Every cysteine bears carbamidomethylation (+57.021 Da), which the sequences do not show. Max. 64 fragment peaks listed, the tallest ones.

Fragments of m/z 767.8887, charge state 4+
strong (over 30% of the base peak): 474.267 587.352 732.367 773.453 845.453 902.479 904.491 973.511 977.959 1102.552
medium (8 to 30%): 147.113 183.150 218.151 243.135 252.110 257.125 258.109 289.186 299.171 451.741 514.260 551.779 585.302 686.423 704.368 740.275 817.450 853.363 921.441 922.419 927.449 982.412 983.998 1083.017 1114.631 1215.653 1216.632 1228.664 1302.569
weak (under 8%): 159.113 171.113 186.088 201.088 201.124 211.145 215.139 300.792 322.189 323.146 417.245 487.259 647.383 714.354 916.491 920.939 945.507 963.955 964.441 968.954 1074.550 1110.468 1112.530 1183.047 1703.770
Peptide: ERVEAFLGAELCQEAHNPIMSVLGQAAK [confident, 98%]
Backbone bonds with an ion: 19 of 27
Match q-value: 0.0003
Precursor neutral mass: 3067.526 Da
Fragment assignments: 147.113 -> y1; 171.113 -> int(LG); 183.150 -> int(PI-CO); 186.088 -> int(GQ); 201.088 -> int(EA); 201.124 -> y2-NH3; 211.145 -> int(PI); 215.139 -> int(EL-CO); 218.151 -> y2; 243.135 -> int(EL); 252.110 -> int(HN); 257.125 -> int(GQA); 258.109 -> int(QE); 289.186 -> y3; 299.171 -> int(LGQ); 323.146 -> int(AHN); 417.245 -> y4; 451.741 -> b8++; 474.267 -> y5; 487.259 -> b9++; 514.260 -> b4; 551.779 -> b10++; 585.302 -> b5; 587.352 -> y6; 686.423 -> y7; 704.368 -> a6; 714.354 -> b6-H2O; 732.367 -> b6; 773.453 -> y8; 845.453 -> b7; 902.479 -> b8; 904.491 -> y9; 920.939 -> b16++; 921.441 -> b16++ M+1; 927.449 -> y17++; 968.954 -> b17-H2O++; 973.511 -> b9; 977.959 -> b17++; 983.998 -> y18++; 1083.017 -> b19++; 1102.552 -> b10; 1114.631 -> y11; 1183.047 -> b21-H2O++; 1215.653 -> b11; 1228.664 -> y12

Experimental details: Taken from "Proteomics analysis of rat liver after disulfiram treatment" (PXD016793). The sample was taken from Rattus norvegicus. Digestion enzyme: trypsin. Acquisition details: instrument Q Exactive, fragmentation HCD.